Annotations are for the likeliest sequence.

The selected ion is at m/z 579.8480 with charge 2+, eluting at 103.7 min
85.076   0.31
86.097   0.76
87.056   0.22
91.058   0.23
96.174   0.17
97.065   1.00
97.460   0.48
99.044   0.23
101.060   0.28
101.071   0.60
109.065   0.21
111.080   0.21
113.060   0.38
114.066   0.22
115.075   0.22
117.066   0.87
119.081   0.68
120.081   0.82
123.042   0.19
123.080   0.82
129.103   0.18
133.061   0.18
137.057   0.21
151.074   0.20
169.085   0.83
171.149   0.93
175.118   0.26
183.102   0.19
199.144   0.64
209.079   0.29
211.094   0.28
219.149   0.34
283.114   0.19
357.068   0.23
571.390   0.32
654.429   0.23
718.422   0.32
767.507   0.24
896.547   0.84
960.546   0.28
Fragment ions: {"y1 +R": 175.12, "y5": 571.39, "y6 +M(ox)": 718.42, "y8 +EL": 960.55, "b2 +VV": 199.14, "y6-CH4SO": 654.43, "y7-CH4SO": 767.51, "y8-CH4SO": 896.55, "a2": 171.15, "imm(L/I)": 86.10}
Best candidate: VVELM(ox)AVLLR
P(correct): 0.90
Mods: oxidation on M5
Theoretical neutral mass: 1157.6842 Da
Share of listed intensity explained: 30%
Bond coverage: 4 of 9
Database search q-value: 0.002
Source protein: Uncharacterized protein (CHLRE_12g484150v5, A0A2K3D1N3)
Order taken from the database: E3-L4, A6-L9

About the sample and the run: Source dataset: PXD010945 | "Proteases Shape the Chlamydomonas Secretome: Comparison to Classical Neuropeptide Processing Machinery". The sample was taken from Chlamydomonas reinhardtii. Conditions of this sample: material: soluble secretome of mating gametes; extract: SDS-PAGE gel slice, tryptic digest. Digestion of the proteins employed trypsin. Tandem mass spectra were obtained on Orbitrap Fusion.